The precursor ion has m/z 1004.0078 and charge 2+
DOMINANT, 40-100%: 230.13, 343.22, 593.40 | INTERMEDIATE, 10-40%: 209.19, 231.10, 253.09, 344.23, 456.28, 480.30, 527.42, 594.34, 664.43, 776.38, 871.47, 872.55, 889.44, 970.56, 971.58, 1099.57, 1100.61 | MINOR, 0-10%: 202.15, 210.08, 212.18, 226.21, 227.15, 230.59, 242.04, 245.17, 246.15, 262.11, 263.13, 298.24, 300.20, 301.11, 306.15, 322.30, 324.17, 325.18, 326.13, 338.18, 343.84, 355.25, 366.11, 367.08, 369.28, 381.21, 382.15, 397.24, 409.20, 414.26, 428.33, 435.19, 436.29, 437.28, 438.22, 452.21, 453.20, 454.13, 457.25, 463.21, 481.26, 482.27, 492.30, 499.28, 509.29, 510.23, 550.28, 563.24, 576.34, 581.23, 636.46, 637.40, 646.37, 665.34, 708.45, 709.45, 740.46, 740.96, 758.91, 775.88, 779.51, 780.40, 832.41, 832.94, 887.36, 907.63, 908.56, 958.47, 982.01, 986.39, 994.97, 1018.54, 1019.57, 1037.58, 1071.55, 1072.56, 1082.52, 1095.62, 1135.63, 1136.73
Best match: unidentified

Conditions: The sample originates from Homo sapiens. The sample: method: Orbitrap Fusion Lumos, label-free. Cleavage enzyme: trypsin. For these spectra the fragmentation method was HCD. Fragment masses are of low resolution, good to about 0.5 m/z.